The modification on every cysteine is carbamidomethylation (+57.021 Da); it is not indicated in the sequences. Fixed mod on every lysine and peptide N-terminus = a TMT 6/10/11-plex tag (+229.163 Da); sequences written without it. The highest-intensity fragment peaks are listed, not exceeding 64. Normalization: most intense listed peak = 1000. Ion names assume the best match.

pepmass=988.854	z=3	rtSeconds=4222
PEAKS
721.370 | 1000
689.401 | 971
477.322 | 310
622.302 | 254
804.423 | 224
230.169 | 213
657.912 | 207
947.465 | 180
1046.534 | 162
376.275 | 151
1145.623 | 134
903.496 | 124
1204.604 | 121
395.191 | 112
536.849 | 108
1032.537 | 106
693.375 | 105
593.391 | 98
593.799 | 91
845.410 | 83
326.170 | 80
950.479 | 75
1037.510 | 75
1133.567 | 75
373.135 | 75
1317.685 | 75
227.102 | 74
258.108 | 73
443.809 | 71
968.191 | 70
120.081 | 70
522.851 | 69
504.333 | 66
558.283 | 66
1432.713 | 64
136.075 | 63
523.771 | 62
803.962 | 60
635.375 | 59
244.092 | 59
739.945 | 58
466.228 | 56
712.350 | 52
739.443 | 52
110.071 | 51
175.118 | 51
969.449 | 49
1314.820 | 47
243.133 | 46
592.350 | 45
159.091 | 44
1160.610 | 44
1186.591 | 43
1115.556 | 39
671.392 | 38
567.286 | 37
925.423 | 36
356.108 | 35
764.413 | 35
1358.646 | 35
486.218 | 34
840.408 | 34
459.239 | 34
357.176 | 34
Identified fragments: 376.275 = y1 +K | 504.333 = y2 +Q | 635.375 = y3 +M | 764.413 = y4 +E | 950.479 = y6 +GE | 1037.510 = y7 +S | 1358.646 = y10 +SSF | 443.809 = b4^2 | 536.849 = b5^2 +W | 593.391 = b6^2 +L | 1314.820 = b7 +E | 657.912 = b7^2 | 739.443 = b8^2 +Y | 803.962 = b9^2 +E | 120.081 = immonium F | 136.075 = immonium Y | 159.091 = immonium W | 230.169 = whole tag | 739.945 = b8^2 iso1
What it could be: {"KIVSWLEYESSFSGEEMQK": "firm"}
Modified residues: only the fixed ones
Bonds covered: 12 of 18
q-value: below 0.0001
Protein match: Peptidyl-prolyl cis-trans isomerase FKBP4 (Fkbp4, P30416)
Organism: Mus musculus
Order taken from the database: K1-S4, S10-F12, G14-E15

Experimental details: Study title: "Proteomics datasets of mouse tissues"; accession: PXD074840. This sample is of Mus musculus origin. The protease used was trypsin. Instrument = Orbitrap Exploris 240; fragmentation = HCD.